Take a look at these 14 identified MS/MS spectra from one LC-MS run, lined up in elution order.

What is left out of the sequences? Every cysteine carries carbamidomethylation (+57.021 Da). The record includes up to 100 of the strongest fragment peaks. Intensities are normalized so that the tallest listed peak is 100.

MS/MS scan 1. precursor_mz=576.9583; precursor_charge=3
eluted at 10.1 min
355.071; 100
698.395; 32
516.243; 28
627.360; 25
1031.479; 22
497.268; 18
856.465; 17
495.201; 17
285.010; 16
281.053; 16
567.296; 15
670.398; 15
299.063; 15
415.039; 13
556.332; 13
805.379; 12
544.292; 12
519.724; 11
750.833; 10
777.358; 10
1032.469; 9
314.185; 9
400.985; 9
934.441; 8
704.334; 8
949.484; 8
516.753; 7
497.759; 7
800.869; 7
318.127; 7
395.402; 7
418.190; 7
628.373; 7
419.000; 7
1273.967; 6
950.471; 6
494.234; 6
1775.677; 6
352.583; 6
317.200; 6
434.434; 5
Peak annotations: 704.334 [y6], 805.379 [y7 +T], 1031.479 [y9 +PE], 516.243 [y9++], 627.360 [b7], 314.185 [b7++], 698.395 [b8 +A], 670.398 [a8]
Candidate sequences:
* RAGATVAAPETQQDSAR, probability 90%
Residues whose order the peaks leave open: R1-A7, P9-E10, Q12-R17

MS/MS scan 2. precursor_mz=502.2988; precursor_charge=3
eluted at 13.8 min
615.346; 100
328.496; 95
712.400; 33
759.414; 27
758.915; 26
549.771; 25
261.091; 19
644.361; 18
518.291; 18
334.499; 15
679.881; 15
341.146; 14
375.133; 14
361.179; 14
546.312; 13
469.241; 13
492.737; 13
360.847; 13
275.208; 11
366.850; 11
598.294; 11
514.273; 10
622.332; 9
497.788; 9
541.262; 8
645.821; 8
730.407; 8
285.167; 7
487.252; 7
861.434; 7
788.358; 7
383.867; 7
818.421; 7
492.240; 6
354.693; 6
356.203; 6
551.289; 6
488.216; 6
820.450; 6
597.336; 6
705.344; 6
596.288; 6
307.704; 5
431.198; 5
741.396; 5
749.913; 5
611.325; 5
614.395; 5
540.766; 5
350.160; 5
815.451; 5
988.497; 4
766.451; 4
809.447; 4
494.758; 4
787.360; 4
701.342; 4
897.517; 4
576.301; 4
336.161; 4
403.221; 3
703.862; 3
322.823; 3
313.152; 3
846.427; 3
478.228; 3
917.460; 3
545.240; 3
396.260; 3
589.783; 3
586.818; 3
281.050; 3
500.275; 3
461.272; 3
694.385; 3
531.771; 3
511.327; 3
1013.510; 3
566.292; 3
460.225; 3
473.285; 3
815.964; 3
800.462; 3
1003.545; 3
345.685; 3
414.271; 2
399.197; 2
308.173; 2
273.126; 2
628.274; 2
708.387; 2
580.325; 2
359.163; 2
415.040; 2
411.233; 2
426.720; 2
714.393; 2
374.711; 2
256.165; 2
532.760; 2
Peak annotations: 614.395 [y5], 307.704 [y5++], 800.462 [y7 +GE], 897.517 [y8 +P], 497.788 [y9++ +P], 546.312 [y10++ +P], 414.271 [b4], 511.327 [b5 +P], 256.165 [b5++], 396.260 [b4-H2O]
Candidate sequences:
* ATKLPPPGEPLTKR, probability 90%
Residues whose order the peaks leave open: A1-L4, G8-E9, P10-R14

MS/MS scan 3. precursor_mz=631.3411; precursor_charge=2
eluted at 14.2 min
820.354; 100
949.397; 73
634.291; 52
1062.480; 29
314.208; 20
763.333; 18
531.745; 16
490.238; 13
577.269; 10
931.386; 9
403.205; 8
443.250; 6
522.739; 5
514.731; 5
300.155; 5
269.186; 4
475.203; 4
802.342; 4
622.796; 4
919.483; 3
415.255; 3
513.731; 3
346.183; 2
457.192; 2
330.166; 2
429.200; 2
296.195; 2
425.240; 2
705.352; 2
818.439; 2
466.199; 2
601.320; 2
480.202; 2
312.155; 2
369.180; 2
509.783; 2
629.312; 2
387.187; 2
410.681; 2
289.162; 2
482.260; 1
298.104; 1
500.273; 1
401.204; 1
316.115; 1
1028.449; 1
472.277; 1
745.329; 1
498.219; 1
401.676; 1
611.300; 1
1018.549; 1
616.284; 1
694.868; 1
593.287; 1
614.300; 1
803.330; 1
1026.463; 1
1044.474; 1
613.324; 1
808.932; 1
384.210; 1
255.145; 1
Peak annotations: 705.352 [y6], 818.439 [y7 +L], 919.483 [y8 +T], 1018.549 [y9 +V], 509.783 [y9++], 401.204 [y7-NH3++]
Candidate sequences:
* SGVVTLEDTGRK, probability 90%
Residues whose order the peaks leave open: S1-V3, E7-K12

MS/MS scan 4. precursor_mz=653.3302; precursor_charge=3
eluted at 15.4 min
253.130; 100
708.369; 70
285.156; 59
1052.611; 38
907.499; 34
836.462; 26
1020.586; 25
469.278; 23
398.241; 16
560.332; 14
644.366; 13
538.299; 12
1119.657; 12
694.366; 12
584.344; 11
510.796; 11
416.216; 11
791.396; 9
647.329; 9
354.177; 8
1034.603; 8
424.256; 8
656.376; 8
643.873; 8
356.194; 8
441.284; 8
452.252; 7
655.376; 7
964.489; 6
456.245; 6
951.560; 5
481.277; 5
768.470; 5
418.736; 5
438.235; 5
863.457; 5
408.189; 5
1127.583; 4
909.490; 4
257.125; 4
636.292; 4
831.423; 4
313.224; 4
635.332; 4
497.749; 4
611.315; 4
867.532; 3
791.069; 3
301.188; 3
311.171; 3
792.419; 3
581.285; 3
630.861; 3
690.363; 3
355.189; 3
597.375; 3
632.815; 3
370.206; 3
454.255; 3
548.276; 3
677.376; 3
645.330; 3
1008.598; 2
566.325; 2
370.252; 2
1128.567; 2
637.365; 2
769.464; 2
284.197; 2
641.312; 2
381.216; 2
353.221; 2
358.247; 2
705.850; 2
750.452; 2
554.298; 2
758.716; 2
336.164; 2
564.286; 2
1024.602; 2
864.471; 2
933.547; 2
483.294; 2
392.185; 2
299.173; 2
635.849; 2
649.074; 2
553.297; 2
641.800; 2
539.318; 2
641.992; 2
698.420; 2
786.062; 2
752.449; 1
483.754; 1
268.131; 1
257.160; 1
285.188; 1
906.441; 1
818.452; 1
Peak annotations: 677.376 [y6], 792.419 [y7 +D], 863.457 [y8 +A], 964.489 [y9 +T], 564.286 [y10++ +Y], 632.815 [y11++ +H], 581.285 [b4], 694.366 [b5 +L], 831.423 [b6 +H], 416.216 [b6++], 497.749 [b7++ +Y], 548.276 [b8++ +T], 641.312 [b10++ +AD], 791.396 [b13++ +KTA], 906.441 [b15++ +TE], 647.329 [precursor-H2O+++]
Candidate sequences:
* RFNYLHYTADKTATEK, probability 90%
Residues whose order the peaks leave open: R1-Y4, K11-A13, T14-E15

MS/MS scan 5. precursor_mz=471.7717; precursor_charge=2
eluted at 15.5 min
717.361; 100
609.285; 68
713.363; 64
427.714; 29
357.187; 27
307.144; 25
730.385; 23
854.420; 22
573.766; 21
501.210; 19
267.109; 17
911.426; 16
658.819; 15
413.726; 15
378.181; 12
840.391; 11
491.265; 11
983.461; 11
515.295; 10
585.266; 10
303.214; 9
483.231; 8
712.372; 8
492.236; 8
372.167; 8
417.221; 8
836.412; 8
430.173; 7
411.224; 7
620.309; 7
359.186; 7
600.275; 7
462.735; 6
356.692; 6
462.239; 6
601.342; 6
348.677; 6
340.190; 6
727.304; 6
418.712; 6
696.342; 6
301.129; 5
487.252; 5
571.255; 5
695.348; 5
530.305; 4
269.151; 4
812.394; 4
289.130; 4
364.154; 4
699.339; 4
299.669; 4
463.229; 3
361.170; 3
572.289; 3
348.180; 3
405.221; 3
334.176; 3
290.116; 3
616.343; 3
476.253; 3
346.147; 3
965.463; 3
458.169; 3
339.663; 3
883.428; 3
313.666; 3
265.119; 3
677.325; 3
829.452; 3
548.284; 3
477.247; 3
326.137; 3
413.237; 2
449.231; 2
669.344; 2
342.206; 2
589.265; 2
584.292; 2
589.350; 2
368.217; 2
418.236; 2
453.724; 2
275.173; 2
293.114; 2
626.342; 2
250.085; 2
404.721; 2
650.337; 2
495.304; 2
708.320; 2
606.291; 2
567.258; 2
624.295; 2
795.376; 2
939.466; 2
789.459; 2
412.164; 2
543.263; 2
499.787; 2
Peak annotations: 417.221 [y4], 530.305 [y5 +L], 601.342 [y6 +A], 730.385 [y7 +E], 829.452 [y8 +V], 342.206 [b3 +LVE], 413.237 [b4 +A], 712.372 [y7-H2O], 713.363 [y7-NH3], 356.692 [y7-H2O++]
Candidate sequences:
* LVEALGGQR, probability 99%
Residues whose order the peaks leave open: G6-R9
Probably co-isolated: VVAYEHPELACK, 3+, precursor 472.57. Ions: 307.144 [y2], 378.181 [y3], 491.265 [y4], 620.309 [y5], 717.361 [y6], 854.420 [y7], 983.461 [y8]

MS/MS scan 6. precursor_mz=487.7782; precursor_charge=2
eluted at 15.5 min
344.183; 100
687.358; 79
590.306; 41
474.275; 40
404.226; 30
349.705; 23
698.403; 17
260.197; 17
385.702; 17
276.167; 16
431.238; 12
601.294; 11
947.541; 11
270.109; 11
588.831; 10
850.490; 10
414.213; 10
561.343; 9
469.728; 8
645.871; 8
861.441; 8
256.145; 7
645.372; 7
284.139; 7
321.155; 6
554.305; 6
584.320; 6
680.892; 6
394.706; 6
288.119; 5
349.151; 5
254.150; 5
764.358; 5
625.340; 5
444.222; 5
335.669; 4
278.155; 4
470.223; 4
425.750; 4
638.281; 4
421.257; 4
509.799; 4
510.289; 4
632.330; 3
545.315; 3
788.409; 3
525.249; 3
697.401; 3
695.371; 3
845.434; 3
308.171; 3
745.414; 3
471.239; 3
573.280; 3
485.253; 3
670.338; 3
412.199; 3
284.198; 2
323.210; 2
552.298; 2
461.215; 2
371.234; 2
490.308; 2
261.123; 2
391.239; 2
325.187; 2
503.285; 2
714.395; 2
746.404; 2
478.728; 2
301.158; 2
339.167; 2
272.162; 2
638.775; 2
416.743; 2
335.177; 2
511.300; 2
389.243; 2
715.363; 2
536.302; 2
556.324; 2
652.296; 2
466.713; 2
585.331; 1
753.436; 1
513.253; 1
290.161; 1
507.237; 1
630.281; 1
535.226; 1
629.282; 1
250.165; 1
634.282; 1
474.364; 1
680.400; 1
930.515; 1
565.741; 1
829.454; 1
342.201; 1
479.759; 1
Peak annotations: 278.155 [y2 +MK], 391.239 [y3 +I], 490.308 [y4 +V], 561.343 [y5 +A], 698.403 [y6 +H], 349.705 [y6++], 431.238 [y7++ +Y], 414.213 [b3 +IYH], 485.253 [b4 +A], 584.320 [b5 +V], 697.401 [b6 +I], 261.123 [y2-NH3], 556.324 [a5]
Candidate sequences:
* IYHAVIMK, probability 90%
Residues whose order the peaks leave open: M7-K8
Probably co-isolated: EVLEDAAVK, 2+, precursor 487.26. Ions: 342.201 [b3], 503.285 [y5], 632.330 [y6], 745.414 [y7]

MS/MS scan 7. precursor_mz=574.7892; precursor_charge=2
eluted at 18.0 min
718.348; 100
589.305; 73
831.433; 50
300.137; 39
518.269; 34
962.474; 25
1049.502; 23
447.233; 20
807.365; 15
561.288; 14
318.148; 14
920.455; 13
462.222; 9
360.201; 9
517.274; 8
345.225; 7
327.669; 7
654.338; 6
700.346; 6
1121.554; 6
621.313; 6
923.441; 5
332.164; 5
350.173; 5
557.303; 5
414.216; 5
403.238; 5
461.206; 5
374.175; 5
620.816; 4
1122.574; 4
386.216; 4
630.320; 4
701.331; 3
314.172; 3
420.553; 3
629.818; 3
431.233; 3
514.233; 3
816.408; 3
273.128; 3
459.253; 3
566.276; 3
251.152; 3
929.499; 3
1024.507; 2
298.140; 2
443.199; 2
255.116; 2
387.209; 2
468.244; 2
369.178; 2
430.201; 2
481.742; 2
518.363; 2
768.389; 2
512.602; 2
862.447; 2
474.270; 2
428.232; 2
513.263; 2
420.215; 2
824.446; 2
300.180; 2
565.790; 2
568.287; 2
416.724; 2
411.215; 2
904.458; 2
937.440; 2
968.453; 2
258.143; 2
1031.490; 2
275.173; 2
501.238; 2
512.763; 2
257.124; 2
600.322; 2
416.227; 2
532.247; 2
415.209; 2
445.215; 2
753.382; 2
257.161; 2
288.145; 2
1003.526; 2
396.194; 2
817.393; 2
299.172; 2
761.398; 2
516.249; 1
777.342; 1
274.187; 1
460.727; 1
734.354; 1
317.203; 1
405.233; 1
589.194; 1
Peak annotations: 360.201 [y3 +GQR], 447.233 [y4 +S], 518.269 [y5 +A], 589.305 [y6 +A], 718.348 [y7 +E], 831.433 [y8 +L], 962.474 [y9 +M], 481.742 [y9++], 1049.502 [y10 +S], 318.148 [b3 +VSM], 431.233 [b4 +L], 430.201 [y4-NH3], 501.238 [y5-NH3], 700.346 [y7-H2O], 701.331 [y7-NH3], 1031.490 [y10-H2O], 516.249 [y10-H2O++], 300.137 [b3-H2O], 403.238 [a4], 565.790 [precursor-H2O++], 566.276 [precursor-NH3++], 314.172 [internal LEA], 332.164 [internal SML], 374.175 [internal MLE], 445.215 [internal MLEA], 461.206 [internal SMLE]
Candidate sequences:
* VSMLEAASGQR, probability 99%
Residues whose order the peaks leave open: G9-R11

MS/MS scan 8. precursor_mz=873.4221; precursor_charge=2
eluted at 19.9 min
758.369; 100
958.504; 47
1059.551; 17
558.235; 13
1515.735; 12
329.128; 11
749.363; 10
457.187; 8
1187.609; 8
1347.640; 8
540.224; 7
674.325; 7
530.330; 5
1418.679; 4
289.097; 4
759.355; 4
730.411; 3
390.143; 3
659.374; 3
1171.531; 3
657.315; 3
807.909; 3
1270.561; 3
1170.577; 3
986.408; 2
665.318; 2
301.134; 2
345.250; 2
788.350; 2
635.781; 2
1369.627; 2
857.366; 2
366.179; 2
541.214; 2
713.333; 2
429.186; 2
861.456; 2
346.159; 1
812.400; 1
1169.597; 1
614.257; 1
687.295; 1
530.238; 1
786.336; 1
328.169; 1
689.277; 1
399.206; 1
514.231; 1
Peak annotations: 345.250 [y3 +VVK], 530.330 [y5 +GQ], 659.374 [y6 +E], 730.411 [y7 +A], 861.456 [y8 +M], 958.504 [y9 +P], 1059.551 [y10 +T], 1187.609 [y11 +Q], 1347.640 [y12 +C], 674.325 [y12++], 1418.679 [y13 +A], 1515.735 [y14 +P], 758.369 [y14++], 807.909 [y15++ +V], 328.169 [b3 +MVP], 399.206 [b4 +A], 687.295 [b6 +CQ], 788.350 [b7 +T], 1169.597 [y11-H2O], 1170.577 [y11-NH3], 665.318 [y12-H2O++], 749.363 [y14-H2O++], 289.097 [internal CQ], 329.128 [internal PAC], 390.143 [internal CQT], 457.187 [internal PACQ], 558.235 [internal PACQT], 614.257 [internal PMAEGQ]
Candidate sequences:
* MVPACQTPMAEGQVVK, probability 99%
Residues whose order the peaks leave open: G12-Q13, V14-K16

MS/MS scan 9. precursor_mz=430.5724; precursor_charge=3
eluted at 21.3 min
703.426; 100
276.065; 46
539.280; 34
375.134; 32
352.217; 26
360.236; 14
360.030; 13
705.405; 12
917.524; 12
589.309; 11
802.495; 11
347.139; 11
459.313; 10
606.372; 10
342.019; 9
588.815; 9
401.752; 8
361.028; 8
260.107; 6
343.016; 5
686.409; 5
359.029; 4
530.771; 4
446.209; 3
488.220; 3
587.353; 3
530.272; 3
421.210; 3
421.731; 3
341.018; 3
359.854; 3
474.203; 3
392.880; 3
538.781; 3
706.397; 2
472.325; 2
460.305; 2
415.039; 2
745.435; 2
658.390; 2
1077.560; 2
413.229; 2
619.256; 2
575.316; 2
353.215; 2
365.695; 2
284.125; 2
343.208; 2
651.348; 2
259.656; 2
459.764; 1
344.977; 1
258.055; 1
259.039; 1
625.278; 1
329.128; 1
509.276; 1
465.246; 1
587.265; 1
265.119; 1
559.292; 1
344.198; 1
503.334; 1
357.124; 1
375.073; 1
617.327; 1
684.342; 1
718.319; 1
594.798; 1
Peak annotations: 360.236 [y3 +GKR], 606.372 [y5 +FV], 703.426 [y6 +P], 352.217 [y6++], 802.495 [y7 +V], 401.752 [y7++], 917.524 [y8 +D], 1077.560 [y9 +C], 539.280 [y9++], 359.854 [y9+++], 588.815 [y10++ +V], 392.880 [y10+++], 488.220 [b4], 684.342 [b6 +VP], 343.208 [y3-NH3], 530.272 [y9-H2O++], 530.771 [y9-NH3++], 260.107 [internal VC], 276.065 [internal CD], 344.198 [internal VPF], 375.134 [internal VCD], 474.203 [internal VCDV]
Candidate sequences:
* IVCDVPFVGKR, probability 99%
Residues whose order the peaks leave open: F7-V8, G9-R11

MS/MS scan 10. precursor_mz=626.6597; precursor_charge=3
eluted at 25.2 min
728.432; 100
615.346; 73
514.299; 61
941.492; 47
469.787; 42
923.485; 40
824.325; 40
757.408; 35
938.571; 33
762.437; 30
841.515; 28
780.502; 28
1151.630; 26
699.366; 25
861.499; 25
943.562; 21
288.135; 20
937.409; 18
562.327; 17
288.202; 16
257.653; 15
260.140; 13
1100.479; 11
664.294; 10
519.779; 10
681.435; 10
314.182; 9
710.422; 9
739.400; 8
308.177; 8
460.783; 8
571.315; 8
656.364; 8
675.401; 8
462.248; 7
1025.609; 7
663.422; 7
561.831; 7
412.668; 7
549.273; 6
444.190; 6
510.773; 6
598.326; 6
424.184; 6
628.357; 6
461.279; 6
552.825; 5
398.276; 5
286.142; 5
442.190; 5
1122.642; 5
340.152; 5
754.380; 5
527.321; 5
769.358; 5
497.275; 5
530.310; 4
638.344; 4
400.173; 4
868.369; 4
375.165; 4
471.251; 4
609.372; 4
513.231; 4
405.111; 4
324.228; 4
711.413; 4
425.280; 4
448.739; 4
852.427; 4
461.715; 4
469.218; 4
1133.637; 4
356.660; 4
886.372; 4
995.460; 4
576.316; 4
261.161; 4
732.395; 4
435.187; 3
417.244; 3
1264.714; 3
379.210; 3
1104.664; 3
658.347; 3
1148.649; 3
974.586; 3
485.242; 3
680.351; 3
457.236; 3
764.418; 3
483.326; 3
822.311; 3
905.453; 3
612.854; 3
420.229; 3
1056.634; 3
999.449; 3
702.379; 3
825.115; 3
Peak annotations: 461.279 [y4], 562.327 [y5 +T], 675.401 [y6 +I], 762.437 [y7 +S], 861.499 [y8 +V], 974.586 [y9 +I], 1148.649 [y11 +SS], 444.190 [b4], 886.372 [b9-H2O], 999.449 [b10-H2O]
Candidate sequences:
* MNPTASQSSIVSITNVTK, probability 90%
Residues whose order the peaks leave open: M1-T4, A5-Q7, N15-K18

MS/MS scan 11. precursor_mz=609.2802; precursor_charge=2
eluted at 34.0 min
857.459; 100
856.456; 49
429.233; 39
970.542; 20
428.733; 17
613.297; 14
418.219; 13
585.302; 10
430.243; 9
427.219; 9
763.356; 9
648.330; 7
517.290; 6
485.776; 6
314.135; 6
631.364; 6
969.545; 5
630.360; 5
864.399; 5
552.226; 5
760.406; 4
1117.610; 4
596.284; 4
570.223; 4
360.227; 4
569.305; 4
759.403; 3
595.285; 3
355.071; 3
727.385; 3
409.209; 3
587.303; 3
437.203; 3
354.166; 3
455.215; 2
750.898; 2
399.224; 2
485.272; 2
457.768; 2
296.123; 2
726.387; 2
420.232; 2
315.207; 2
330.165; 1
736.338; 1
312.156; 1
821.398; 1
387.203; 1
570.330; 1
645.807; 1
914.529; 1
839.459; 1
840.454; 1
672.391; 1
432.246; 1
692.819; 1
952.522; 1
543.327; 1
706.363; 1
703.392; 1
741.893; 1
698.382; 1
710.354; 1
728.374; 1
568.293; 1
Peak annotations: 418.219 [y3 +WGR], 517.290 [y4 +V], 648.330 [y5 +M], 763.356 [y6 +D], 864.399 [y7 +T], 354.166 [b3 +[Gln->pyro-Glu]-QEL], 455.215 [b4 +T], 437.203 [b4-H2O], 552.226 [b5-H2O], 427.219 [a4]
Candidate sequences:
* [Gln->pyro-Glu]-QELTDMVWGR, probability 90%
Residues whose order the peaks leave open: Q1-L3, W8-R10
Probably co-isolated: VFIPESLWPK, 2+, precursor 608.34. Ions: 360.227 [b3], 430.243 [y3], 543.327 [y4], 630.360 [y5], 759.403 [y6], 856.456 [y7], 969.545 [y8]

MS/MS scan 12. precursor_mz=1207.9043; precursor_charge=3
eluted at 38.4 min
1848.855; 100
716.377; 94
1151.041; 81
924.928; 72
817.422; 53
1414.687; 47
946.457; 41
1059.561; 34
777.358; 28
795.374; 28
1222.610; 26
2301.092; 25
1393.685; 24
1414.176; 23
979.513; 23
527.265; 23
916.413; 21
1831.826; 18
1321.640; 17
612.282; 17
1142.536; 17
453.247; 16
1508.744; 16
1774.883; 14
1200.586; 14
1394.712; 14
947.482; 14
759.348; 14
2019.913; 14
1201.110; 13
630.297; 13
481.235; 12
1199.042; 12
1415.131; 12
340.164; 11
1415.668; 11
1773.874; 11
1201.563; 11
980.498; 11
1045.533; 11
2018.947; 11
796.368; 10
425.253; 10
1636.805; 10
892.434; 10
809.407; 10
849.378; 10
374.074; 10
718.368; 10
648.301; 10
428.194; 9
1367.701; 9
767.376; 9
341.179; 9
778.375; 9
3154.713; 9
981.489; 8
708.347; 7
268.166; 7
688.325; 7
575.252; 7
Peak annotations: 716.377 [y6], 817.422 [y7 +T], 946.457 [y8 +E], 1059.561 [y9 +L], 1222.610 [y10 +Y], 1393.685 [y12 +GN], 1848.855 [y16], 924.928 [y16++], 2018.947 [y18 +GL], 2301.092 [y21 +PNA], 1151.041 [y21++], 1200.586 [y22++ +V], 1414.176 [y26++], 648.301 [b7], 795.374 [b8 +F], 892.434 [b9 +P], 1321.640 [b13], 1773.874 [b18], 688.325 [y12-H2O++], 1831.826 [y16-NH3], 916.413 [y16-NH3++], 1142.536 [y21-NH3++], 341.179 [b4-H2O], 630.297 [b7-H2O], 777.358 [b8-H2O], 767.376 [a8], 268.166 [internal PVA], 340.164 [internal PNAG], 453.247 [internal PNAGL], 527.265 [internal PVACV], 1414.687 [y26++ M+1], 1774.883 [b18 M+1]
Candidate sequences:
* SLASMSAFPVACVPNAGLPDENGNYLETPEMLAR, probability 90%
Residues whose order the peaks leave open: S1-A7, V10-C12, P14-A16, G17-L18, P19-N22, G23-N24, P29-R34

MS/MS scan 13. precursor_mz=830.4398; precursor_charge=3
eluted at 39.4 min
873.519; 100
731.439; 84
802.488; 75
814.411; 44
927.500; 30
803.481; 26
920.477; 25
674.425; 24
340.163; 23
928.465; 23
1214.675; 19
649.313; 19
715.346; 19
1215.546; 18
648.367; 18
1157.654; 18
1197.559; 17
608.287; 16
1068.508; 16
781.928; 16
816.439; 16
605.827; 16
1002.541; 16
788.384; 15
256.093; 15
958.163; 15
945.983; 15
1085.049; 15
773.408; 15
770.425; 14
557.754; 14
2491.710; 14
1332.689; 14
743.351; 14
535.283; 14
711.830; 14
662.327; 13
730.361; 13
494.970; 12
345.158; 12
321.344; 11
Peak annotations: 674.425 [y6], 731.439 [y7 +G], 802.488 [y8 +A], 873.519 [y9 +A], 1157.654 [y13], 1214.675 [y14 +G], 781.928 [y18++], 715.346 [b6], 814.411 [b7 +V], 927.500 [b8 +I], 1332.689 [b13], 773.408 [y18-NH3++], 340.163 [internal PNQ]
Candidate sequences:
* FDPNQLVIFGGSGGGGLAAGTTLLAR, probability 90%
Residues whose order the peaks leave open: F1-L6, F9-S12, G14-L17, T21-R26

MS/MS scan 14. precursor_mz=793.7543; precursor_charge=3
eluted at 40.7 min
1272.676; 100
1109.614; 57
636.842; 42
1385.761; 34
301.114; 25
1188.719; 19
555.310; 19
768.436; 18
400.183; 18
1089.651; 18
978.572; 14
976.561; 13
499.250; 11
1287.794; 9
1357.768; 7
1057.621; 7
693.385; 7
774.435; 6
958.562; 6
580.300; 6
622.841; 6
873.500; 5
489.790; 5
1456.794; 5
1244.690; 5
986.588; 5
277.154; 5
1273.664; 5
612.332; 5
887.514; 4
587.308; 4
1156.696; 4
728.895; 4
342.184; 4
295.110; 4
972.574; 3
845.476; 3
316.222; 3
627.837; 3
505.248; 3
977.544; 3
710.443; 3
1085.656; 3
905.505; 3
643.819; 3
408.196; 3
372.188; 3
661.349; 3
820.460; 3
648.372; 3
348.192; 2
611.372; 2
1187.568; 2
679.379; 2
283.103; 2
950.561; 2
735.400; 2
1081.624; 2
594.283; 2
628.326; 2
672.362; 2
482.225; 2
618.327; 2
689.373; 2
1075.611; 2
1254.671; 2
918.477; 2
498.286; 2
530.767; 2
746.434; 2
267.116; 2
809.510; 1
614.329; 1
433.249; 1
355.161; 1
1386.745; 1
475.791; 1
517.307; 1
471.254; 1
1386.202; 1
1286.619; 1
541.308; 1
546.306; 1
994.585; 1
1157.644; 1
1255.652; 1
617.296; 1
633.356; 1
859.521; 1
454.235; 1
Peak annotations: 648.372 [y6], 735.400 [y7 +S], 905.505 [y9 +IG], 976.561 [y10 +A], 1075.611 [y11 +V], 918.477 [b9], 887.514 [y9-H2O], 1057.621 [y11-H2O], 1157.644 [y12-NH3], 1386.745 [y14-H2O], 1187.568 [b12-H2O], 1286.619 [b13-H2O]
Candidate sequences:
* LGTSSDLMIGETVVAIGSPFGLSK, probability 90%
Residues whose order the peaks leave open: L1-I9, G10-V13, I16-G17, P19-K24

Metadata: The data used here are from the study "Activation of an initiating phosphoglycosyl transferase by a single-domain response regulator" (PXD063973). This sample is of Myxococcus xanthus DK 1622 origin. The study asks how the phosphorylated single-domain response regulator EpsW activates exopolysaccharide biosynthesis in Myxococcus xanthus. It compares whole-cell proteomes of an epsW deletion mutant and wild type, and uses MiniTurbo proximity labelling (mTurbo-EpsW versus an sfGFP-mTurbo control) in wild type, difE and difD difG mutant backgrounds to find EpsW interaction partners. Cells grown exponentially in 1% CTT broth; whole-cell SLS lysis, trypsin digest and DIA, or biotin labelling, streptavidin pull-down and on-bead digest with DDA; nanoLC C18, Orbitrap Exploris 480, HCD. Sample details: strain: DK1622 background; material: cells. Cleavage enzyme: trypsin. Instrument: Orbitrap Exploris 480 (fragmentation by HCD).